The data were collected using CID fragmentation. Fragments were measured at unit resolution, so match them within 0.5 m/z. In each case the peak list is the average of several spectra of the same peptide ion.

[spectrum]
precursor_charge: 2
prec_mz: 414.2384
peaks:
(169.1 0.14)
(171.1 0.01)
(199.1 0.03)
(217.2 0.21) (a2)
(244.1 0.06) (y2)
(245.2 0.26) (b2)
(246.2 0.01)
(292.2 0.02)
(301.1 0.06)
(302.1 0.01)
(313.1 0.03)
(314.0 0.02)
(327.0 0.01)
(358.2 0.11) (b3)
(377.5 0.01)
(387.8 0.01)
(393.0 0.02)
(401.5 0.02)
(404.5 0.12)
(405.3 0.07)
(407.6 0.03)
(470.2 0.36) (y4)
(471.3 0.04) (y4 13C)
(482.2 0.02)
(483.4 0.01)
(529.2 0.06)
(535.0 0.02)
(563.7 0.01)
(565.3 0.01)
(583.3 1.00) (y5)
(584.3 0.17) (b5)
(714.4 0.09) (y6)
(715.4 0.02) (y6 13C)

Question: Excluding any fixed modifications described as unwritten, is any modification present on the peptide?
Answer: None to report.

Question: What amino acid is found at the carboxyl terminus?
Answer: Residue: lysine (K).

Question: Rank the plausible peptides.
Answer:
#1 IMLPEPK, probability 0.98

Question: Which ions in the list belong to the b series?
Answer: b2, b3 and b5.

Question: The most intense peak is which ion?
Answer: m/z 583.3 is due to y5, that is, the last 5 residues (LPEPK), charge 1+.

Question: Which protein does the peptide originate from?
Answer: Small ribosomal subunit protein uS3 (rps3, O60128), residues 190 to 196.